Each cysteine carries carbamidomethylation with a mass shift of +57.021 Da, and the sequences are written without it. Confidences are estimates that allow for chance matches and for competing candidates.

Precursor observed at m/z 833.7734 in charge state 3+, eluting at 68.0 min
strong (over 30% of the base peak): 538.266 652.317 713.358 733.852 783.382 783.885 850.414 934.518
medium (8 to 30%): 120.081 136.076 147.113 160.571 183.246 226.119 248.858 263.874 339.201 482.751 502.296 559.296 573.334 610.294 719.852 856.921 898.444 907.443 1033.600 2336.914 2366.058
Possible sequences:
1. ADLEQRHPQLDYVFTLAQNLK [almost certain]
Modifications: none
Elemental formula: C112H175N31O34
Error: +2.6 ppm
Backbone bonds with an ion: 11 of 20
Species: Homo sapiens
Precursor neutral mass: 2498.298 Da
Interpreted peaks:
* 147.113 = y1
* 502.296 = y4
* 573.334 = y5
* 1033.600 = y9
* 713.358 = b6
* 850.414 = b7
* 538.266 = b9(2+)
* 652.317 = b11(2+)
* 733.852 = b12(2+)
* 783.382 = b13(2+)
* 856.921 = b14(2+)
* 907.443 = b15(2+)
* 898.444 = b15-H2O(2+)
* 226.119 = int. PQ
* 339.201 = int. PQL
* 120.081 = immonium F
* 136.076 = immonium Y
* 783.885 = b13(2+) M+1

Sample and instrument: The sample originates from Homo sapiens. The sample: run type: fraction series; material: kidney cortex biopsy, pooled; fraction: gel slice 03. Enzymatic digestion was performed using trypsin. The spectra were recorded on Q Exactive HF.